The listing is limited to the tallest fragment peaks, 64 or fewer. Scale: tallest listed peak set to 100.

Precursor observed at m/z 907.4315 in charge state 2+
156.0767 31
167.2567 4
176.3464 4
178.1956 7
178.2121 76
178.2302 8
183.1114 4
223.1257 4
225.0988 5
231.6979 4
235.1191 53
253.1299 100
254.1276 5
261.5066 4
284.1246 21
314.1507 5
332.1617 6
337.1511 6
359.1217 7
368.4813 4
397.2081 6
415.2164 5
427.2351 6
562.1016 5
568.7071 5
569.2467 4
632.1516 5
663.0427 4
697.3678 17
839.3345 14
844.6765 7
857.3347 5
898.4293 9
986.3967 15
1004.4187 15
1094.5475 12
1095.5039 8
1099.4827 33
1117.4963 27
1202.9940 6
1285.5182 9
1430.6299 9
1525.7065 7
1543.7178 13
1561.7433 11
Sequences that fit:
- EPQDSYHFLPFSLPH (confidence 0.90)
PTMs: none
Elemental formula: C86H116N20O24
Monoisotopic mass: 1812.8471 Da
Precursor mass error: +0.7 ppm
Intensity explained: 60%
Backbone bonds with an ion: 5 of 14
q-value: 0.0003
Neutral mass: 1812.848 Da
Residues whose order the peaks leave open: E1-H7, P10-L13
Fragment assignments: 253.1299 = y2 | 235.1191 = y2-18 | 1099.4827 = b9-18 | 156.0767 = y1 | 1117.4963 = b9 | 697.3678 = y6 | 986.3967 = b8-18 | 1004.4187 = b8 | 839.3345 = b7-18 | 1543.7178 = b13-18 | 1561.7433 = b13 | 1430.6299 = b12-18 | 898.4293 = prec-18^2 | 332.1617 = internal PFS | 337.1511 = b3-18 | 314.1507 = internal PFS-18 | 857.3347 = b7

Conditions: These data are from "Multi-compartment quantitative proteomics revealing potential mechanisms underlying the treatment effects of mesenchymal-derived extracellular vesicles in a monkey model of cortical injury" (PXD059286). The sample was prepared from Macaca mulatta. Protease: trypsin. The instrument in this experiment was Orbitrap Fusion Lumos; ions were fragmented by HCD.